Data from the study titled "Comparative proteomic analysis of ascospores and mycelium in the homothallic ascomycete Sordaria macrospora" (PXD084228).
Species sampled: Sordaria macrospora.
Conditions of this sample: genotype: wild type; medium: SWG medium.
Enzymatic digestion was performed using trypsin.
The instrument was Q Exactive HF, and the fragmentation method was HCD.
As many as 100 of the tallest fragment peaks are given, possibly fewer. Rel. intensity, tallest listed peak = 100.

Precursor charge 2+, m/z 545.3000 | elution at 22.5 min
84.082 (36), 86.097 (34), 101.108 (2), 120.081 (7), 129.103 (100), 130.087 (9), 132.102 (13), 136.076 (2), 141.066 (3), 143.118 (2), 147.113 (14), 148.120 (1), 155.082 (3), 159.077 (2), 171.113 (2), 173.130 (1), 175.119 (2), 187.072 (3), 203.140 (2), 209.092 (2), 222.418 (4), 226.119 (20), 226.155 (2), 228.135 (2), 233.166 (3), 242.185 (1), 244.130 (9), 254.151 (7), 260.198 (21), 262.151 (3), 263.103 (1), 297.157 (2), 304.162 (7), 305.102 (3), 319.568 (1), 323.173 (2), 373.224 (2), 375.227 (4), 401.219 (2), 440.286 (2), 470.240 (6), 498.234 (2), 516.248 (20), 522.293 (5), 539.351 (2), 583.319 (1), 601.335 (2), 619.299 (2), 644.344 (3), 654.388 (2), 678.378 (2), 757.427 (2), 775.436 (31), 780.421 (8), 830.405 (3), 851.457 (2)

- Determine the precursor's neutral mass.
  The value is 1088.585 Da, the product of (m/z − 1.00728) and 2.

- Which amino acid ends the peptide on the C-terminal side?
  Lysine, i.e. K.

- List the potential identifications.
  - ADKPGVFDLK 0.99

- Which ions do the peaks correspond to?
  147.113 y1
260.198 y2
375.227 y3
522.293 y4
678.378 y6
775.436 y7
187.072 b2
830.405 b8
129.103 y1-H2O
130.087 y1-NH3
242.185 y2-H2O
757.427 y7-H2O
297.157 b3-H2O
226.119 b5-H2O 2+
159.077 a2
254.151 internal PGV
401.219 internal PGVF
516.248 internal PGVFD
84.082 immonium K-NH3
86.097 immonium L/I
101.108 immonium K
120.081 immonium F